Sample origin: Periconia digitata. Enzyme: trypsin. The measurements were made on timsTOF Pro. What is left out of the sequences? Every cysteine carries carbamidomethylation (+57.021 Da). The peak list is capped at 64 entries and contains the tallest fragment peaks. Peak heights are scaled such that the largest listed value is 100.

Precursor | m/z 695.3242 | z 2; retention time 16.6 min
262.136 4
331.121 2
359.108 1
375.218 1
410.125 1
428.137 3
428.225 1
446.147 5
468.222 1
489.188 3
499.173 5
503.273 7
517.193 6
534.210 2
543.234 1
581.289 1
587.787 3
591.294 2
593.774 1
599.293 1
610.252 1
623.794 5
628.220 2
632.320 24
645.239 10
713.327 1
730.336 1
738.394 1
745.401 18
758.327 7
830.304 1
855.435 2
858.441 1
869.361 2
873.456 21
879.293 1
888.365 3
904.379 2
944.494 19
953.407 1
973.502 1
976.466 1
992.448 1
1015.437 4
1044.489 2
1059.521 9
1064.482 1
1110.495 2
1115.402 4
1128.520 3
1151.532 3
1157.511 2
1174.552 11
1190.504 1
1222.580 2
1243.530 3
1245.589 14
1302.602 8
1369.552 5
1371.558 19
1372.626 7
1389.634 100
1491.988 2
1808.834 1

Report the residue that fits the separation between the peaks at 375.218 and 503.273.
Observed 128.055, residue mass 128.059, matched to glutamine (Q).

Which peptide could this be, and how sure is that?
SGADDAQIEQIDK
Confidence: near certain

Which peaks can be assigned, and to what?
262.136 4 y2+
331.121 2 b4+
359.108 1 ?
375.218 1 y3+
410.125 1 ?
428.137 3 b5-H2O+
428.225 1 y7-H2O++
446.147 5 b5+
468.222 1 ?
489.188 3 a6+
499.173 5 b6-H2O+
503.273 7 y4+
517.193 6 b6+
534.210 2 ?
543.234 1 ?
581.289 1 ?
587.787 3 y10++
591.294 2 ?
593.774 1 ?
599.293 1 ?
610.252 1 ?
623.794 5 ?
628.220 2 b7-NH3+
632.320 24 y5+
645.239 10 b7+
713.327 1 ?
730.336 1 ?
738.394 1 ?
745.401 18 y6+
758.327 7 b8+
830.304 1 ?
855.435 2 y7-H2O+
858.441 1 ?
869.361 2 b9-H2O+
873.456 21 y7+
879.293 1 ?
888.365 3 ?
904.379 2 ?
944.494 19 y8+
953.407 1 ?
973.502 1 ?
976.466 1 ?
992.448 1 ?
1015.437 4 b10+
1044.489 2 ?
1059.521 9 y9+
1064.482 1 ?
1110.495 2 b11-H2O+
1115.402 4 ?
1128.520 3 b11+
1151.532 3 ?
1157.511 2 y10-NH3+
1174.552 11 y10+
1190.504 1 ?
1222.580 2 ?
1243.530 3 b12+
1245.589 14 y11+
1302.602 8 y12+
1369.552 5 ?
1371.558 19 ?
1372.626 7 ?
1389.634 100 prec+
1491.988 2 ?
1808.834 1 ?